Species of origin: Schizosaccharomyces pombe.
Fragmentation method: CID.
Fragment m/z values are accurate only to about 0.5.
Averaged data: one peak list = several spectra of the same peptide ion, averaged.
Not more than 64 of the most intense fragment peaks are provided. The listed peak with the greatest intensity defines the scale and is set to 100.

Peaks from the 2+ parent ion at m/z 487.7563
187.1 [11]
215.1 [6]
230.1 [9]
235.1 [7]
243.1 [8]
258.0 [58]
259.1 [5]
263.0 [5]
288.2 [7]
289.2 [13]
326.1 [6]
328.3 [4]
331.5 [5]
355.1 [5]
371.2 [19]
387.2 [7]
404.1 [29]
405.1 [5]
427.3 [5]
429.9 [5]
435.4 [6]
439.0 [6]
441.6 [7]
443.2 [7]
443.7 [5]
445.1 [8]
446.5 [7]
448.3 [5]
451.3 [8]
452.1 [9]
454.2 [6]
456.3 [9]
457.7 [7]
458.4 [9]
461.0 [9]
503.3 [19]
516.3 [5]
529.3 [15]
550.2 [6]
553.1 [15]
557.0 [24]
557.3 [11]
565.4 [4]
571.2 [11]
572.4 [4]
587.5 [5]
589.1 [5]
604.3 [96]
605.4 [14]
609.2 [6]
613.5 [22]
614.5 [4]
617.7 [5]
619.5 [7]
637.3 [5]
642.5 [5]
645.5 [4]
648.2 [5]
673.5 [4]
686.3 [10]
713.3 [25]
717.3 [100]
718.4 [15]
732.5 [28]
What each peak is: y6 (717.3); y5 (604.3); b2 (258.0); y3 (404.1); y4 (503.3); b3 (371.2); y6 isotope (718.4); y5 isotope (605.4); y2 (289.2); b5 (571.2); b6 (686.3); y7(2+) (452.1); a2 (230.1); y3-17 (387.2); b4-18 (454.2); y3 isotope (405.1)
Proposed sequence: AWITVDNR 99%
Modified residues: none
Formula: C43H67N13O13
Calculated monoisotopic mass: 973.4981 Da
Explained intensity: 52%
Organism: Schizosaccharomyces pombe
Order taken from the database: N7-R8